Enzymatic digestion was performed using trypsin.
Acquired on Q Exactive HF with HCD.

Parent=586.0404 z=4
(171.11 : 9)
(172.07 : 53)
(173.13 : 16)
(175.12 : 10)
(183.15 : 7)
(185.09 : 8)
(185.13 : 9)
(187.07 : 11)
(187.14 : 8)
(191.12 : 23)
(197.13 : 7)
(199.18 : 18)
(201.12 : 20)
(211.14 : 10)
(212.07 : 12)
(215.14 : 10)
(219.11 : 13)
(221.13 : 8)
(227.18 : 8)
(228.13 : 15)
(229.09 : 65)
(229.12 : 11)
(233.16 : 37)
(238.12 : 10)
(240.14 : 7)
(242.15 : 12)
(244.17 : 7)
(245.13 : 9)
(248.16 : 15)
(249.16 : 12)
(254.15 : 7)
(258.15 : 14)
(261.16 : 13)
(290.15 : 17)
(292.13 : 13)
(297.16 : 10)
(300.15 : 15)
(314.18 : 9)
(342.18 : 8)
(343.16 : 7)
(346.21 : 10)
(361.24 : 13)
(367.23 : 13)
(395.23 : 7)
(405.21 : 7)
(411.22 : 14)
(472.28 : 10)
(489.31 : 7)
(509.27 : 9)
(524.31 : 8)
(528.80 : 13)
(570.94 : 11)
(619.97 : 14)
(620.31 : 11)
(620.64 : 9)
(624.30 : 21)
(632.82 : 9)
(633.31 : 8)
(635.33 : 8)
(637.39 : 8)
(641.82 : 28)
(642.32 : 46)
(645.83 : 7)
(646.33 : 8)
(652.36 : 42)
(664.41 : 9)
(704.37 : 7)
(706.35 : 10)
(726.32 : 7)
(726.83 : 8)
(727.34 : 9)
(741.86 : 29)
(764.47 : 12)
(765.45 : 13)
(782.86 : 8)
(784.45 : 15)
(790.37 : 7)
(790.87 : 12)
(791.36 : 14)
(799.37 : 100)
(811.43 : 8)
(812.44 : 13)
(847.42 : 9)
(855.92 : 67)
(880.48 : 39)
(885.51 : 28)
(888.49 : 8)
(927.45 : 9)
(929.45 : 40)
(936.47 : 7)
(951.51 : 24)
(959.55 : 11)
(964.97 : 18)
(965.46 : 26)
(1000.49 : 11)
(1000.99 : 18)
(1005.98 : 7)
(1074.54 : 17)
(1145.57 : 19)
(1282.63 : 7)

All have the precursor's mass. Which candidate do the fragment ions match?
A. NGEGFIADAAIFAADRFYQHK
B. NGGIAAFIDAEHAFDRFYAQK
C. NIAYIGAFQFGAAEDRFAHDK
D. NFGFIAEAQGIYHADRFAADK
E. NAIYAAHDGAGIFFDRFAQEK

The answer is B. Matched b and y ions per candidate: 4 for A, 19 for B, 2 for C, 0 for D and 0 for E.

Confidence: firm, 99%
Identified fragments: b2 (172.07) | b3-NH3 (212.07) | internal-GGI (228.13) | b3 (229.09) | internal-GIA (242.15) | y2-NH3 (258.15) | internal-AAF (290.15) | internal-IDA (300.15) | a4 (314.18) | b4 (342.18) | y3 (346.21) | y4 (509.27) | y14(3+) (570.94) | y15(3+) (619.97) | y10-H2O(2+) (632.82) | y10-NH3(2+) (633.31) | y10(2+) (641.82) | y11(2+) (706.35) | y12(2+) (741.86) | y13-H2O(2+) (790.37) | y13-NH3(2+) (790.87) | y13-NH3(2+) M+1 (791.36) | y13(2+) (799.37) | y6 (812.44) | y14(2+) (855.92) | y15(2+) (929.45) | y16(2+) (964.97) | y16(2+) M+1 (965.46) | y17(2+) (1000.49) | y17(2+) M+1 (1000.99) | y8 (1074.54) | y9 (1145.57) | y10 (1282.63)